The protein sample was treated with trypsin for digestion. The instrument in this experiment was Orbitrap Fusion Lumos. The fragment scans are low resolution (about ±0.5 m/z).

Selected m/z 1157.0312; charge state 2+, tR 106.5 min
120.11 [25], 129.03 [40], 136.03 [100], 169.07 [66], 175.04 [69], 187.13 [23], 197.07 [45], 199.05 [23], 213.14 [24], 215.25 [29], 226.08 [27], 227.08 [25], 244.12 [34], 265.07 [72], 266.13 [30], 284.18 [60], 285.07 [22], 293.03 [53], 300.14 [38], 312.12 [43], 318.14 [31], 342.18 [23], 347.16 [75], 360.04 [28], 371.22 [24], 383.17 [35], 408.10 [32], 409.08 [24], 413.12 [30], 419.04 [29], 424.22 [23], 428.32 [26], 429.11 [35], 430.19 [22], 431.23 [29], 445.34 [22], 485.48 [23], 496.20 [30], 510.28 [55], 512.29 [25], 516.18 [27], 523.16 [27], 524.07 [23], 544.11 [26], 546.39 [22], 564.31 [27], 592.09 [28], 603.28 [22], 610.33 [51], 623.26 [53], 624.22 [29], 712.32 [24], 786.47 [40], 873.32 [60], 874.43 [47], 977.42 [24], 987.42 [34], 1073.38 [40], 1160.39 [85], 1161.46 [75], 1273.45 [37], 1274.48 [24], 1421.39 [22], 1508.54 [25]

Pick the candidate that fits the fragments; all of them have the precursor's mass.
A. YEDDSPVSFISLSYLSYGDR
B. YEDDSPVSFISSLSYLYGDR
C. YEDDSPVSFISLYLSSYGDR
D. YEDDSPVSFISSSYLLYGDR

Answer: B, YEDDSPVSFISSLSYLYGDR. How many b and y ions does each candidate match? 11 for A, 13 for B, 10 for C and 11 for D.

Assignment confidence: near certain
Labelled peaks: y10 at 1160.39; y10 isotope at 1161.46; y3 at 347.16; a2 at 265.07; y1 at 175.04; y7 at 873.32; y4 at 510.28; b2 at 293.03; y5 at 623.26; b5 at 610.33; y6 at 786.47; y9 at 1073.38; y11 at 1273.45; b3 at 408.10; b5-H2O at 592.09; b4 at 523.16; F immonium at 120.11; y11 isotope at 1274.48